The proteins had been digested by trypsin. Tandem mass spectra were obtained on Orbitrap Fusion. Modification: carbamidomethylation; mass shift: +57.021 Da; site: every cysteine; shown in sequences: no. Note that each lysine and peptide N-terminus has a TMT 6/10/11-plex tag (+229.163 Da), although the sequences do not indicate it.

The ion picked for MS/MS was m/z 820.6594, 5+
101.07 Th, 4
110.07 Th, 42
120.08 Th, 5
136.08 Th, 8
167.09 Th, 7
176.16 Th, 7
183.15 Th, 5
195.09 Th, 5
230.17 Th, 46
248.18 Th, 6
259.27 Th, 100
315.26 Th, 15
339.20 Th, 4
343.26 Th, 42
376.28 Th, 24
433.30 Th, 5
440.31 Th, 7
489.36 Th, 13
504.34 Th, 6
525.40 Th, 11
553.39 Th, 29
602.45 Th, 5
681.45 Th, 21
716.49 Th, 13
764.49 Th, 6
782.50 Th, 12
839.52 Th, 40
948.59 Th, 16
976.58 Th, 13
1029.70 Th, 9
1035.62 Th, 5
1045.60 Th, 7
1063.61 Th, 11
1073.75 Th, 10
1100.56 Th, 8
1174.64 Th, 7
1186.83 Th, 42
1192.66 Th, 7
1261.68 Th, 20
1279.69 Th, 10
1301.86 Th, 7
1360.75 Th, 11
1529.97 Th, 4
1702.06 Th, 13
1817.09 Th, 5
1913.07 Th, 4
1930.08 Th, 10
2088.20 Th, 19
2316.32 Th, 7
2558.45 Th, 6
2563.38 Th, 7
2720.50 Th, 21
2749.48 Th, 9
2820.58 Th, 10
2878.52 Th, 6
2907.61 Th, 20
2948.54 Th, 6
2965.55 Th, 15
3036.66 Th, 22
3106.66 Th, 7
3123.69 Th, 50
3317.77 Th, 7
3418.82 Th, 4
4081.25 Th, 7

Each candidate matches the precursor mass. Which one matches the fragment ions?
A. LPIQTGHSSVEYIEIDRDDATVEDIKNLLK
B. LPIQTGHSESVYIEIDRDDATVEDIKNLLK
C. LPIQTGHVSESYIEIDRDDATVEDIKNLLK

Best fit: B

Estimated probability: 0.99
Ion assignments: y1 +K at 376.28; y2 +L at 489.36; y3 +L at 602.45; y4 +N at 716.49; y5 +K at 1073.75; y6 +I at 1186.83; y7 +D at 1301.86; y9 +VE at 1529.97; y11 +AT at 1702.06; y12 +D at 1817.09; y14 +RD at 2088.20; y16 +ID at 2316.32; y18 +IE at 2558.45; y20 +VY at 2820.58; y21 +S at 2907.61; y22 +E at 3036.66; y23 +S at 3123.69; y25 +GH at 3317.77; y26 +T at 3418.82; b1 +L at 343.26; b2 +P at 440.31; b3 +I at 553.39; b4 +Q at 681.45; b5 +T at 782.50; b6 +G at 839.52; b7 +H at 976.58; b8 +S at 1063.61; b9 +E at 1192.66; b10 +S at 1279.69; y23-NH3 at 3106.66; b5-H2O at 764.49; b8-H2O at 1045.60; b9-H2O at 1174.64; b10-H2O at 1261.68; b11-H2O at 1360.75; a1 at 315.26; a3 at 525.40; a7 at 948.59; a8 at 1035.62; GH-CO internal at 167.09; GH internal at 195.09; PIQ internal at 339.20; imm Q at 101.07; imm H at 110.07; imm Y at 136.08; whole tag at 230.17